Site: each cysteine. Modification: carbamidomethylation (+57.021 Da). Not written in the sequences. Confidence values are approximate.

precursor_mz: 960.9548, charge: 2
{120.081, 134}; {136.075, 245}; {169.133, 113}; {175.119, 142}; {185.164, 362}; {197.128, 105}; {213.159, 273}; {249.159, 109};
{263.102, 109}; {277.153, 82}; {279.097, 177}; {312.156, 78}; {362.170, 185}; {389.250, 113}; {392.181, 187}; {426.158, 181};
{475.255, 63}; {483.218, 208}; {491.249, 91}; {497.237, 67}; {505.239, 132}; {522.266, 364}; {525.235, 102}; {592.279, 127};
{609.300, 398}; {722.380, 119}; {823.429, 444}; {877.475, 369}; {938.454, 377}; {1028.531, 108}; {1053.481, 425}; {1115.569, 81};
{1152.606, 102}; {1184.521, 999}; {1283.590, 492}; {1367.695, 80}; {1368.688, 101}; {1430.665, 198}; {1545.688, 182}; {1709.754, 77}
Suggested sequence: VLYDFVMDDTISPYSR, 0.99
Modified residues: none; Elemental formula: C87H129N19O28S; Precursor mass error: -1.3 ppm; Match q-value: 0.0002
Explained peaks: 120.081: immonium F, 136.075: immonium Y, 175.119: y1, 185.164: a2, 213.159: b2, 249.159: int. LY-CO, 263.102: int. DF, 277.153: int. LY, 279.097: int. YD, 362.170: int. DFV, 392.181: int. LYD, 491.249: b4, 505.239: y4-NH3, 522.266: y4, 525.235: int. YDFV, 609.300: y5, 722.380: y6, 823.429: y7, 938.454: y8, 1053.481: y9, 1184.521: y10, 1283.590: y11, 1430.665: y12, 1545.688: y13

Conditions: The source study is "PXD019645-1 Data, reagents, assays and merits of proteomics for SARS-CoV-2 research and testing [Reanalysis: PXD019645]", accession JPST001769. The proteins were cleaved with trypsin. The mass spectrometer was Orbitrap Fusion Lumos.